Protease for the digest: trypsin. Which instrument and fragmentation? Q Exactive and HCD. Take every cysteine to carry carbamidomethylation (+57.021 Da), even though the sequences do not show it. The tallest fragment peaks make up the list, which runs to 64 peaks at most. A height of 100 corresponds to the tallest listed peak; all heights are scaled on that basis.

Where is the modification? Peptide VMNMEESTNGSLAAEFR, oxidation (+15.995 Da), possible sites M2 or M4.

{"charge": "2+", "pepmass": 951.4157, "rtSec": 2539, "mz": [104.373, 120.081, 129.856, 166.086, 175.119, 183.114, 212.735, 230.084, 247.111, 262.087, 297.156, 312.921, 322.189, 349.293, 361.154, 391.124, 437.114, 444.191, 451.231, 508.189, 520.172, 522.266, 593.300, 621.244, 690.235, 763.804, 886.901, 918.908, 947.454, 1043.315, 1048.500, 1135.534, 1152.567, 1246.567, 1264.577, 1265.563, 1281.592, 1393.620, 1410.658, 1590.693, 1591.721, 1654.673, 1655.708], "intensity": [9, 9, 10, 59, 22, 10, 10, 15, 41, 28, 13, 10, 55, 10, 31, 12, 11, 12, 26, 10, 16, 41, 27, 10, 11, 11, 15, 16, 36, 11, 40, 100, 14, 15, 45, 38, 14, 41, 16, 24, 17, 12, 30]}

Localization to M2 is in line with b2 at 247.111, b3 at 361.154 and y15 at 1655.708; localization to M4 is not. The residue carrying it is M2: VM(ox)NMEESTNGSLAAEFR.

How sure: probable, 90%
Matched peaks:
* 120.081 = F immonium
* 175.119 = y1
* 183.114 = b2-CH4SO
* 247.111 = b2
* 262.087 = internal-M(ox)N
* 297.156 = b3-CH4SO
* 322.189 = y2
* 361.154 = b3
* 451.231 = y3
* 522.266 = y4
* 593.300 = y5
* 621.244 = b5
* 947.454 = y9-NH3
* 1048.500 = y10-NH3
* 1135.534 = y11-NH3
* 1152.567 = y11
* 1264.577 = y12-NH3
* 1281.592 = y12
* 1393.620 = y13-NH3
* 1410.658 = y13
* 1655.708 = y15